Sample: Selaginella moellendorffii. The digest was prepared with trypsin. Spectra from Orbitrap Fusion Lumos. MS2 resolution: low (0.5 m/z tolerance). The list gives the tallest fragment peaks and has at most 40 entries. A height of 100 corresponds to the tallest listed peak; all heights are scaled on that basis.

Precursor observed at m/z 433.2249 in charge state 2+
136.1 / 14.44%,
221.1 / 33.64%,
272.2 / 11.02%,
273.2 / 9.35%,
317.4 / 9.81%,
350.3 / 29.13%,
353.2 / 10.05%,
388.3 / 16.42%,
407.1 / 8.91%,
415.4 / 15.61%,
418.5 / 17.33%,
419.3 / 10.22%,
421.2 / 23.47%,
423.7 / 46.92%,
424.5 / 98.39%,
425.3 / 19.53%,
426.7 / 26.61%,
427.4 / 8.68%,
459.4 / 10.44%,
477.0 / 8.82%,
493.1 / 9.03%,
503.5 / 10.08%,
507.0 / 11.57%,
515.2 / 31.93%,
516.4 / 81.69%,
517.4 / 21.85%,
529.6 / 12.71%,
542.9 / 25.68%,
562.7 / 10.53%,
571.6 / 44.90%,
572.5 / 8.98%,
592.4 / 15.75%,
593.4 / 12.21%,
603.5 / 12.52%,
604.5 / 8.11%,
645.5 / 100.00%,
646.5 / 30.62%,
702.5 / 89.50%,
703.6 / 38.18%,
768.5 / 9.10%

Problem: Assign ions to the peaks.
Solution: y_3 +GLK = 317.4, y_4 +A = 388.3, y_5 +A = 459.4, y_6 +G = 516.4, y_7 +E = 645.5, y_8 +G = 702.5, b_2 +YG = 221.1, b_3 +E = 350.3, b_4 +G = 407.1, prec-H2O^2 = 424.5, y_6 iso1 = 517.4, y_7 iso1 = 646.5, y_8 iso1 = 703.6

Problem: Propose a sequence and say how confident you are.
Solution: YGEGAAGLK, probability 99%

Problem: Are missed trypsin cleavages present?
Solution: No missed sites.